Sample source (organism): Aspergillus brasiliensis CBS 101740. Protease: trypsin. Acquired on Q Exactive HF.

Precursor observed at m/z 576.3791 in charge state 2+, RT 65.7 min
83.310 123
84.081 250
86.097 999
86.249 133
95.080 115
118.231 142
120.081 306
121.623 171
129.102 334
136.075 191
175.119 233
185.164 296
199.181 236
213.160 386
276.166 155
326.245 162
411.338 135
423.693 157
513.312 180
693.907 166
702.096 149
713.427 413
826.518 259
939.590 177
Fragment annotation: y1+ +R at 175.119; y5+ at 513.312; y7+ +TV at 713.427; y8+ +I at 826.518; y9+ +I at 939.590; b2+ +IV at 213.160; b3+ +I at 326.245; a2+ at 185.164; Imm-L/I at 86.097
Best candidate: IVIITVGLPAR - almost certain
PTMs: none | Molecular formula: C54H98N14O13 | Share of listed intensity explained: 53% | Bonds covered: 5 of 10 | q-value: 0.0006 | Protein's organism: Aspergillus brasiliensis | Residues the ladder does not order: I1-V2, T5-V6, G7-A10